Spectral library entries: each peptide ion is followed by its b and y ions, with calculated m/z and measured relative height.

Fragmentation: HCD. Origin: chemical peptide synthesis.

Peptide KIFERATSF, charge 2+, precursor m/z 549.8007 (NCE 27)
166.0863: 133 = y1+
242.1863: 200 = b2+
253.1183: 166 = y2+
389.2547: 33 = b3+
423.7452: 117 = b7++
467.2613: 183 = b8++
518.2973: 17 = b4+
581.3042: 67 = y5+
710.3468: 117 = y6+
846.4832: 33 = b7+
857.4152: 999 = y7+
933.5153: 17 = b8+
970.4993: 500 = y8+

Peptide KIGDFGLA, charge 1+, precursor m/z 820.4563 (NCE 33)
203.1390: 130 = y2+
242.1863: 140 = b2+
260.1605: 50 = y3+
299.2078: 170 = b3+
407.2289: 130 = y4+
414.2347: 999 = b4+
561.3031: 420 = b5+
618.3246: 360 = b6+
692.3614: 170 = y7+
731.4086: 879 = b7+

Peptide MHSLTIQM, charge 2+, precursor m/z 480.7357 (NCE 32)
150.0583: 999 = y1+
269.1067: 602 = b2+
278.1169: 205 = y2+
356.1387: 193 = b3+
469.2228: 241 = b4+
570.2704: 867 = b5+
683.3545: 349 = b6+
811.4131: 205 = b7+

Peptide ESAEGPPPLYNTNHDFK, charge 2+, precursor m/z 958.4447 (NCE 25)
147.1128: 34 = y1+
288.1190: 79 = b3+
294.1812: 326 = y2+
409.2082: 45 = y3+
417.1616: 67 = b4+
474.1831: 79 = b5+
546.2671: 45 = y4+
571.2358: 56 = b6+
624.8040: 34 = y10++
660.3100: 34 = y5+
668.2886: 34 = b7+
673.3304: 112 = y11++
721.8568: 999 = y12++
750.3675: 618 = y13++
761.3577: 45 = y6+
814.8888: 123 = y14++
850.4073: 146 = y15++
875.4006: 191 = y7+
878.4254: 56 = b9+
893.9234: 79 = y16++
1038.4640: 157 = y8+
1041.4888: 56 = b10+
1151.5480: 45 = y9+
1248.6007: 225 = y10+
1345.6536: 415 = y11+
1442.7063: 292 = y12+
1499.7278: 168 = y13+
1622.7081: 90 = b15+
1628.7704: 45 = y14+
1769.7766: 34 = b16+